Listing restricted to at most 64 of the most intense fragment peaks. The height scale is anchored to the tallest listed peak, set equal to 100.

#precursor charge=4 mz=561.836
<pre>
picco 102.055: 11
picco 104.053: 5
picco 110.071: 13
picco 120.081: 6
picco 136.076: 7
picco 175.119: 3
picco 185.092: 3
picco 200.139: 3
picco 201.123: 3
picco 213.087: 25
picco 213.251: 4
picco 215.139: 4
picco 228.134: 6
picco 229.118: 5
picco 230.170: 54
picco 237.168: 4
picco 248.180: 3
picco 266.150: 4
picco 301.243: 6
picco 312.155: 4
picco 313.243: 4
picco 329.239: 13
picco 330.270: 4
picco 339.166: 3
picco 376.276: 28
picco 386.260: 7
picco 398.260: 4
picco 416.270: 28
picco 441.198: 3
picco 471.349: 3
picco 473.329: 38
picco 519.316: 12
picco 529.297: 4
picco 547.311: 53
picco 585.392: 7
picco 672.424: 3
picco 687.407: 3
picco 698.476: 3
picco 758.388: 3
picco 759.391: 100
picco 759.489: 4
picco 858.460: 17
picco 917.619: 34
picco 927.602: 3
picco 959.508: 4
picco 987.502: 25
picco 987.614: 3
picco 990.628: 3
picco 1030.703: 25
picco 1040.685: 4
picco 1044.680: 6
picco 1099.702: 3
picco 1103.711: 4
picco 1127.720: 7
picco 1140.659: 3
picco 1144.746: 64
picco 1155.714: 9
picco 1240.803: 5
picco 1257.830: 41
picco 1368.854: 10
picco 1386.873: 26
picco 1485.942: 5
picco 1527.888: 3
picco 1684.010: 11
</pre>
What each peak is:
b5 759.391
y6 1144.746
whole tag 230.170
b3 547.311
y7 1257.830
y2 473.329
y4 917.619
y1 376.276
b2 416.270
y8 1386.873
internal-PD 213.087
y5 1030.703
b7 987.502
b6 858.460
b1 329.239
a3 519.316
immonium E 102.055
y8-H2O 1368.854
y6-NH3 1127.720
internal-NLK(+229.16) 585.392
internal-LN 228.134
a1 301.243
y9 1485.942
y7-NH3 1240.803
immonium M 104.053
internal-VE 229.118
b3-H2O 529.297
b2-H2O 398.260
y2++ 237.168
a7 959.508
internal-PDV 312.155
internal-LN-CO 200.139
internal-NLK(+229.16)S 672.424
internal-SP 185.092
internal-VE-CO 201.123
internal-LK(+229.16) 471.349
internal-PDVE 441.198
internal-LNLK(+229.16) 698.476
Candidate: (+229.16)-VSMPDVELNLK(+229.16)SPK(+229.16)
Estimated probability: 99%
Other possibilities: nothing close
Explained intensity: 85%
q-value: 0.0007
Taxon: Homo sapiens
Neutral mass: 2243.315 Da

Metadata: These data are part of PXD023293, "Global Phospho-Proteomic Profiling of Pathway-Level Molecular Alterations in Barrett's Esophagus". The sample analysed here came from Homo sapiens. Conditions of this sample: material: esophageal biopsy; multiplexed: Barrett's esophagus, paired adjacent normal and non-Barrett's control biopsies. Proteins were proteolysed with trypsin. The instrument was Q Exactive HF-X. These are deconvoluted peaks, so an ion of higher charge, the precursor included, can appear at its 1+ m/z.